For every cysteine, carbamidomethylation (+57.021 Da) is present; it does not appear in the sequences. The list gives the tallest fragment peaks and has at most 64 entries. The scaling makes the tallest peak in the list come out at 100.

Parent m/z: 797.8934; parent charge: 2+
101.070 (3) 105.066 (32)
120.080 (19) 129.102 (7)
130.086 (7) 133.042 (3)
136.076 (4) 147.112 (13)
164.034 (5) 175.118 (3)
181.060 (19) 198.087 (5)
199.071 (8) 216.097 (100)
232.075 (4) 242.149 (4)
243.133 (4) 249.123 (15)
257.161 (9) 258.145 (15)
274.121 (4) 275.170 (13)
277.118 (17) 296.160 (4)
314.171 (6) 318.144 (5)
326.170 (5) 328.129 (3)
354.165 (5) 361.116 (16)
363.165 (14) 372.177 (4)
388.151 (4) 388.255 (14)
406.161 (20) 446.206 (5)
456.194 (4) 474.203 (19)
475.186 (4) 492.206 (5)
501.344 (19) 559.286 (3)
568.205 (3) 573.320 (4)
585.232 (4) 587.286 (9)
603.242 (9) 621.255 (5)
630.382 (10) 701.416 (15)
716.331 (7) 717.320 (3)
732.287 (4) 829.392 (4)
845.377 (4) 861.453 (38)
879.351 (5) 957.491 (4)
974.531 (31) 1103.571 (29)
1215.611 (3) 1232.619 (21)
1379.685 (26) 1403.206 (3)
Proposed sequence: SQFEELCAELLQK (confidence 99%)
Modified residues: only the fixed ones
Chemical formula: C69H111N17O24S
Calculated monoisotopic mass: 1593.7709 Da
Precursor error: +0.9 ppm
Neutral mass: 1593.772 Da
Fragment matches:
101.070 (3) [immonium Q] 105.066 (32) [none]
120.080 (19) [immonium F] 129.102 (7) [y1-H2O]
130.086 (7) [y1-NH3] 133.042 (3) [immonium C(cam)]
136.076 (4) [none] 147.112 (13) [y1]
164.034 (5) [none] 175.118 (3) [none]
181.060 (19) [none] 198.087 (5) [b2-H2O]
199.071 (8) [b2-NH3] 216.097 (100) [b2]
232.075 (4) [internal CA] 242.149 (4) [internal LQ]
243.133 (4) [internal EL] 249.123 (15) [internal FE-CO]
257.161 (9) [y2-H2O] 258.145 (15) [y2-NH3]
274.121 (4) [internal LC] 275.170 (13) [y2]
277.118 (17) [internal FE] 296.160 (4) [internal AEL-H2O]
314.171 (6) [internal AEL] 318.144 (5) [none]
326.170 (5) [none] 328.129 (3) [none]
354.165 (5) [internal EEL-H2O] 361.116 (16) [internal CAE]
363.165 (14) [b3] 372.177 (4) [internal EEL]
388.151 (4) [internal FEE-H2O] 388.255 (14) [y3]
406.161 (20) [internal FEE] 446.206 (5) [none]
456.194 (4) [none] 474.203 (19) [b4-H2O]
475.186 (4) [b4-NH3] 492.206 (5) [b4]
501.344 (19) [y4] 559.286 (3) [none]
568.205 (3) [none] 573.320 (4) [none]
585.232 (4) [none] 587.286 (9) [none]
603.242 (9) [b5-H2O] 621.255 (5) [b5]
630.382 (10) [y5] 701.416 (15) [y6]
716.331 (7) [b6-H2O] 717.320 (3) [none]
732.287 (4) [none] 829.392 (4) [none]
845.377 (4) [none] 861.453 (38) [y7]
879.351 (5) [none] 957.491 (4) [y8-NH3]
974.531 (31) [y8] 1103.571 (29) [y9]
1215.611 (3) [none] 1232.619 (21) [y10]
1379.685 (26) [y11] 1403.206 (3) [none]

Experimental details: Digestion of the proteins employed trypsin. Spectrometer: Orbitrap Fusion Lumos.